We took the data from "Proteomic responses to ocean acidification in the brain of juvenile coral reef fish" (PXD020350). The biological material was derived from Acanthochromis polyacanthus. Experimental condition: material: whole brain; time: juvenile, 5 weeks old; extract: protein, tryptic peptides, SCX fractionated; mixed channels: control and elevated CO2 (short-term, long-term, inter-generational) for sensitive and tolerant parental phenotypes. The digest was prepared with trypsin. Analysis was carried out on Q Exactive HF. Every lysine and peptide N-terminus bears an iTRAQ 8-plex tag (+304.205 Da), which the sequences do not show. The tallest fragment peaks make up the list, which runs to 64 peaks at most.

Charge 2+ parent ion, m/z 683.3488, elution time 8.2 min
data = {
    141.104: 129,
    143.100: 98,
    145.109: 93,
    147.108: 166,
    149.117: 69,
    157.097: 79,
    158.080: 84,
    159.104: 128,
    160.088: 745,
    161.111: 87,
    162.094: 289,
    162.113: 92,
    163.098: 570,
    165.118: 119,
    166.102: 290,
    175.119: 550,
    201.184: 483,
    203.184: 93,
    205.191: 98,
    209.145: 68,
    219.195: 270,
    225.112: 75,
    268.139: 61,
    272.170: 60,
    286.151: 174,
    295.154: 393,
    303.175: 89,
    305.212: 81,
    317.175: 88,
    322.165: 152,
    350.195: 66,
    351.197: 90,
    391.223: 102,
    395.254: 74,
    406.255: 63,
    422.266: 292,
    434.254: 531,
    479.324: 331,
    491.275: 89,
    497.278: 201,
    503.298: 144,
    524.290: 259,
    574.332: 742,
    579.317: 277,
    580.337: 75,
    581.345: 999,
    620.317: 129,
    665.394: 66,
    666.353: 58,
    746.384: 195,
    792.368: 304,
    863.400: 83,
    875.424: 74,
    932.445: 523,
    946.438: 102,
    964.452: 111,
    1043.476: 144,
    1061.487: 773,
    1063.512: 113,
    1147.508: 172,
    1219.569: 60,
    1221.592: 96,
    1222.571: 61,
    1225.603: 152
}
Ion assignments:
175.119	y1 +R
303.175	y2 +Q
503.298	y4 +TV
574.332	y5 +A
746.384	y7 +GD
875.424	y8 +E
932.445	y9 +G
434.254	b1 +E
491.275	b2 +G
620.317	b3 +E
792.368	b5 +GD
863.400	b6 +A
964.452	b7 +T
1063.512	b8 +V
286.151	y2-NH3
946.438	b7-H2O
406.255	a1
305.212	intact tag
Potential peptides:
1. EGEGDATVQR (very high)
Modified residues: only the fixed ones | Elemental formula: C48[13C]7H92N17[15N]O22 | Precursor error: -0.6 ppm | Intensity explained: 31% | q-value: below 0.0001 | Order taken from the database: G4-D5